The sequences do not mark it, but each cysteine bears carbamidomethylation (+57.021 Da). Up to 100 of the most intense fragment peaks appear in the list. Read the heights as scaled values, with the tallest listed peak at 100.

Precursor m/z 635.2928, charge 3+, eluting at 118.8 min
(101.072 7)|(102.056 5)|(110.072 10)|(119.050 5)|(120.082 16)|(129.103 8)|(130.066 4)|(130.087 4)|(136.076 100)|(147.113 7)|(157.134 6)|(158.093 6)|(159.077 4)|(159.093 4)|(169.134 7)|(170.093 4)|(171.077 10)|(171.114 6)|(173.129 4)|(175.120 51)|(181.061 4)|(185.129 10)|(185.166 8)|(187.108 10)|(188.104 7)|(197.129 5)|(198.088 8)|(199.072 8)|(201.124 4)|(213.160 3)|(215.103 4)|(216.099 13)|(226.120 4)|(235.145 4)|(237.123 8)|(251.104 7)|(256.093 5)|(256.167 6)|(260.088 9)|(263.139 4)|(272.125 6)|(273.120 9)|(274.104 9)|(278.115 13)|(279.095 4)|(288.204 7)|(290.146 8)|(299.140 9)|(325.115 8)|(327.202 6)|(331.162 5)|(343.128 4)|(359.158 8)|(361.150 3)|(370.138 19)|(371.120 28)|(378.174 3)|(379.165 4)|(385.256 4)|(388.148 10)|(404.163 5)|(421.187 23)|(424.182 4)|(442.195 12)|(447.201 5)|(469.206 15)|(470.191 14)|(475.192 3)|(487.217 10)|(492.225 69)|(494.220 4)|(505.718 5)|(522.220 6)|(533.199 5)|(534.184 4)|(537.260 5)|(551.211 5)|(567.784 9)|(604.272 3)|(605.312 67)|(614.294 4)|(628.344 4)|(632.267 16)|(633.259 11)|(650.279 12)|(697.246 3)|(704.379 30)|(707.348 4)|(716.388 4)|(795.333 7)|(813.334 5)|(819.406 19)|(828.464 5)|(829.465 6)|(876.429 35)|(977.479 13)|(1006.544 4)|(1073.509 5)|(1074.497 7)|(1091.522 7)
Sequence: QSGDVYYNTGDVLAMDR - near certain, 99%
Molecular formula: C80H122N22O30S
Mass error: +7.8 ppm
Bond coverage: 15 of 16
Organism: Homo sapiens
Measured neutral mass: 1902.857 Da
Assigned peaks: 175.120 [y1] | 290.146 [y2] | 421.187 [y3] | 492.225 [y4] | 605.312 [y5] | 704.379 [y6] | 819.406 [y7] | 876.429 [y8] | 977.479 [y9] | 1091.522 [y10] | 216.099 [b2] | 273.120 [b3] | 388.148 [b4] | 487.217 [b5] | 650.279 [b6] | 158.093 [y1-NH3] | 404.163 [y3-NH3] | 1073.509 [y10-H2O] | 1074.497 [y10-NH3] | 537.260 [y10-H2O 2+] | 198.088 [b2-H2O] | 199.072 [b2-NH3] | 256.093 [b3-NH3] | 370.138 [b4-H2O] | 371.120 [b4-NH3] | 469.206 [b5-H2O] | 470.191 [b5-NH3] | 632.267 [b6-H2O] | 633.259 [b6-NH3] | 795.333 [b7-H2O] | 101.072 [a1] | 188.104 [a2] | 157.134 [int LA-CO] | 159.077 [int TG] | 185.129 [int LA] | 185.166 [int VL-CO] | 187.108 [int DV-CO] | 213.160 [int VL] | 215.103 [int DV] | 235.145 [int VY-CO] | 260.088 [int SGD] | 263.139 [int VY] | 272.125 [int GDV] | 274.104 [int TGD] | 278.115 [int YN] | 359.158 [int SGDV] | 361.150 [int YNT-H2O] | 379.165 [int YNT] | 136.076 [Imm-Y]

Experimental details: The biological material was derived from Homo sapiens. Conditions of this sample: method: Q Exactive, LC-MS/MS. Enzyme used for proteolysis: trypsin. For these spectra the fragmentation method was HCD.